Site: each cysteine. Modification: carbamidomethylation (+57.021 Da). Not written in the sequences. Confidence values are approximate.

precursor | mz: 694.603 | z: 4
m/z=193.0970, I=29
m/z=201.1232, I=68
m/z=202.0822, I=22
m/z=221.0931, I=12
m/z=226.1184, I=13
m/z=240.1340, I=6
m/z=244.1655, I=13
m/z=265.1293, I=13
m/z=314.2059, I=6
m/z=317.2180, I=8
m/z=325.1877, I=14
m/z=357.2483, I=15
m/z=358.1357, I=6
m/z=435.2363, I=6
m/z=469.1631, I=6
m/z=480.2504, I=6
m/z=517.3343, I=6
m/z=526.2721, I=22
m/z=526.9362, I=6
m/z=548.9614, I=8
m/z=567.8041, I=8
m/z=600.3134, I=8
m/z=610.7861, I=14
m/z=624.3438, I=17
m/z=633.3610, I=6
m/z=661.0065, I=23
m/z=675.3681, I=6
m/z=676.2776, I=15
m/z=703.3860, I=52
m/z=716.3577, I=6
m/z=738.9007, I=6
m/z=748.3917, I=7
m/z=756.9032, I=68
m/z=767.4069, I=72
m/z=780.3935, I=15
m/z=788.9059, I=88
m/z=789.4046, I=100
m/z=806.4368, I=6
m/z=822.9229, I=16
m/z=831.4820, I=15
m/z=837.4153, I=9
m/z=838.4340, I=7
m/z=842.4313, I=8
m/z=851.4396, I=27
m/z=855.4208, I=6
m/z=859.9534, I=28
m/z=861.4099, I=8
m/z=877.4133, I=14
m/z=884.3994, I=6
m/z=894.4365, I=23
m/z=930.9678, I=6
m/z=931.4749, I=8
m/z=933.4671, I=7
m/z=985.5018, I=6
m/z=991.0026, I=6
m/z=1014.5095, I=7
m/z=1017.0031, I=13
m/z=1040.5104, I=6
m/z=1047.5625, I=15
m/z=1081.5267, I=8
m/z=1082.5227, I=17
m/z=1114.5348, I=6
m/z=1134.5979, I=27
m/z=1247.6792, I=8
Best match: [Carbamyl]-KYGPKGYGYGQGAGTLSTDKGESLGIK
How sure: 98%
Monoisotopic mass: 2774.3875 Da; Backbone bonds with an ion: 13 of 26; Organism: Homo sapiens; Observed mass: 2774.383 Da
Annotated peaks: y3 at 317.2180, y5 at 517.3343, y11^2+ at 567.8041, b5-17 at 600.3134, y12^2+ at 624.3438, y7 at 703.3860, y15^2+ at 738.9007, y16^2+ at 767.4069, y17-17^2+ at 822.9229, y8 at 831.4820, b7 at 837.4153, y18-17^2+ at 851.4396, y18^2+ at 859.9534, b8-17 at 877.4133, b8 at 894.4365, y10 at 1047.5625, b10 at 1114.5348, y11 at 1134.5979, y12 at 1247.6792

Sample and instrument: The material is from Homo sapiens. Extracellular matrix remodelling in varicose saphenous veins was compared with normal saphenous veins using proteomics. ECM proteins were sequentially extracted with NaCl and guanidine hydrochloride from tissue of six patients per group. Sample conditions: material: saphenous vein tissue; clinical group: varicose vein; extract: 0.5 M NaCl extract. Digested with trypsin. The peptide ions were fragmented by HCD.